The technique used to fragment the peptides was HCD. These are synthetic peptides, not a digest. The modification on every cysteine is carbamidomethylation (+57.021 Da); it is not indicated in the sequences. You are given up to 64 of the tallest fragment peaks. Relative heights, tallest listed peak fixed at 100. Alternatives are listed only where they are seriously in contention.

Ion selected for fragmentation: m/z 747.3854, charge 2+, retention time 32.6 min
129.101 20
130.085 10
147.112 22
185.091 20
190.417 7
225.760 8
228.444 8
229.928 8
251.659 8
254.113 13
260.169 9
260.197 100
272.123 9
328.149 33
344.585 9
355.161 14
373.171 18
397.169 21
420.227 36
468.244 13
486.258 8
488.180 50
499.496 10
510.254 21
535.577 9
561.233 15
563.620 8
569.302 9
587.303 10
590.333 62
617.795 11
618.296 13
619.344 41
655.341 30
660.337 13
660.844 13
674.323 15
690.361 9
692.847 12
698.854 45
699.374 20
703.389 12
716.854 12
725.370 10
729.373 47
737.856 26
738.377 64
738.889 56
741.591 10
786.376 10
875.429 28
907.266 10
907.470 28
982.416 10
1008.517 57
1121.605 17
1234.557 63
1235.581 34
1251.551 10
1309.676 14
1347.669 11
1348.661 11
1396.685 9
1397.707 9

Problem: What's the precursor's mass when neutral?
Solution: The neutral mass is 1492.756 Da, from (m/z − 1.00728) × 2.

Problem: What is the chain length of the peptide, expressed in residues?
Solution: 13 residues.

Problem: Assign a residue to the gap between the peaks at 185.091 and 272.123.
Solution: It works out to 87.032, which fits serine (S) (residue mass 87.032).

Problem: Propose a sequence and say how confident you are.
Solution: PSSTLTCKPFDLK (0.99)

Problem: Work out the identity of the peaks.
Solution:
mz,ion
147.112,y1
260.197,y2
619.344,y5
907.470,y7
1008.517,y8
1121.605,y9
1309.676,y11
655.341,y11^2
698.854,y12^2
185.091,b2
272.123,b3
373.171,b4
486.258,b5
587.303,b6
875.429,b8
1234.557,b11
617.795,b11^2
1347.669,b12
674.323,b12^2
129.101,y1-18
130.085,y1-17
254.113,b3-18
355.161,b4-18
468.244,b5-18
569.302,b6-18
738.377,precursor-18^2
618.296,b11^2 M+1

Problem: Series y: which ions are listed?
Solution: y1, y2, y5, y7, y8, y9, y11 and y12.

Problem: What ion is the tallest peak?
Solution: The signal at m/z 260.197 corresponds to y2, namely the last 2 residues (LK), charge 1+.

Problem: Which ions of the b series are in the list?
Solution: b2, b3, b4, b5, b6, b8, b11 and b12.